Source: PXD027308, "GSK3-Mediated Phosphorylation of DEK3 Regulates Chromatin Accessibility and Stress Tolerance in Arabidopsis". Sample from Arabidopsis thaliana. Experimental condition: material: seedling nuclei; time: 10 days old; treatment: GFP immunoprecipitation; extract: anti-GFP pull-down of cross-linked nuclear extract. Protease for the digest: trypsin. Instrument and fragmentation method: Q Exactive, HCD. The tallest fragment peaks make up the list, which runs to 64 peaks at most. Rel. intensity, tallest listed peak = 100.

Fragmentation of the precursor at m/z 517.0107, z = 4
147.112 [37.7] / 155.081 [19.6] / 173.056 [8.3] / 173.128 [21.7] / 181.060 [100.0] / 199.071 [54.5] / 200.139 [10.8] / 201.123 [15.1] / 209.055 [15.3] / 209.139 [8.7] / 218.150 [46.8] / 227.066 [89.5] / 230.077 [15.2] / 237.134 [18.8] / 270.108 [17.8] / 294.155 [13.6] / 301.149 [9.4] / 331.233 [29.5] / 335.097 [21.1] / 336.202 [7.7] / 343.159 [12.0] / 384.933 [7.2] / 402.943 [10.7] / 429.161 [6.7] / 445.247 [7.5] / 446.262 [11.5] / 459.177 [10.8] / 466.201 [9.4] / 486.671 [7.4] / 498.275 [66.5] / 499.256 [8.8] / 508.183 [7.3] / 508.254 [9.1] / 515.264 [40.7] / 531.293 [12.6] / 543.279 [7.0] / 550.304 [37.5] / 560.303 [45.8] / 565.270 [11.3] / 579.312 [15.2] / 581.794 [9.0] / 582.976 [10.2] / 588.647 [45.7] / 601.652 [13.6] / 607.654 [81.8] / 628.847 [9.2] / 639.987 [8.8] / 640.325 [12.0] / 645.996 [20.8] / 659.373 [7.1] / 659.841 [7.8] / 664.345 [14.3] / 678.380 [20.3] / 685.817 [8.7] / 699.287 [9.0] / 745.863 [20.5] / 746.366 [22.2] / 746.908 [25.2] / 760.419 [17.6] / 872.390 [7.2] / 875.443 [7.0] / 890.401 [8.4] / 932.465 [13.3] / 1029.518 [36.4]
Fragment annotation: 147.11 = y1 +K; 218.15 = y2 +A; 331.23 = y3 +I; 446.26 = y4 +D; 560.30 = y5 +N; 659.37 = y6 +V; 760.42 = y7 +T; 875.44 = y8 +D; 932.47 = y9 +G; 1029.52 = y10 +P; 515.26 = y10(2+); 579.31 = y11(2+) +K; 628.85 = y12(2+) +V; 678.38 = y13(2+) +V; 746.91 = y14(2+) +H; 498.28 = y14(3+); 531.29 = y15(3+) +V; 550.30 = y16(3+) +G; 588.65 = y17(3+) +N(deam); 607.65 = y18(3+) +G; 646.00 = y19(3+) +D; 200.14 = y2-18; 201.12 = y2-17; 543.28 = y5-17; 227.07 = b2-18; 890.40 = b9-18; 155.08 = int(PG); 173.06 = int(DG); 209.14 = int(VH-28); 230.08 = int(ND); 237.13 = int(VH); 270.11 = int(PGD); 294.16 = int(GVH); 336.20 = int(VHV); 343.16 = int(NDI)
ID: EDGN(deam)GVHVVKPGDTVNDIAK (95%)
Modified residues: deamidation on N4
Calculated monoisotopic mass: 2064.0124 Da
Mass error: +0.6 ppm
Matched intensity: 66%
Organism: Staphylococcus aureus
Observed mass: 2064.014 Da